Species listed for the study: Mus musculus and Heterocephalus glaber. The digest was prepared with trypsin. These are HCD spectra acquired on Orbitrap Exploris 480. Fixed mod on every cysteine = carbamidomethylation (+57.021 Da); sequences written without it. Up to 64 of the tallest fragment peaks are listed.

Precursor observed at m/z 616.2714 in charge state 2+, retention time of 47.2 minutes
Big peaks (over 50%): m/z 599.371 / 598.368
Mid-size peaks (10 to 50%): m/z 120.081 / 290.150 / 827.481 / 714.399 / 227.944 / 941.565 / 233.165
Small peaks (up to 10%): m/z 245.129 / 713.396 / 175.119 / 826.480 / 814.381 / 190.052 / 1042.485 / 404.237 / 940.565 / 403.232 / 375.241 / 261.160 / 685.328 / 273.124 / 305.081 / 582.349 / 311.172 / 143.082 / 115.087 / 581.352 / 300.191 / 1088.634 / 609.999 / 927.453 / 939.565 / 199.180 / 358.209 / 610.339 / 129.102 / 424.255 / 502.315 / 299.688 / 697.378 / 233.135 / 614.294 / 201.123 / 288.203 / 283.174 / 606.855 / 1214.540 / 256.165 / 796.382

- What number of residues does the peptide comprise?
  9 residues.

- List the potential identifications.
  [Acetyl]-M[Oxidation]DIEAYFER (confidence 99%)

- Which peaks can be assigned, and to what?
  - 175.119: y1
- 614.294: y4
- 685.328: y5
- 814.381: y6
- 927.453: y7
- 1042.485: y8
- 190.052: b1
- 305.081: b2
- 120.081: F immonium

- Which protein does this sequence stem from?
  Arylamine N-acetyltransferase 2 (Nat2, P50295, Mus musculus), residues 1 to 9; number of other genes with the same peptide: 3.

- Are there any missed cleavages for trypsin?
  Count: 0.

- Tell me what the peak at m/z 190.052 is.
  m/z 190.052, ion b1, the first residue (M), charge 1+.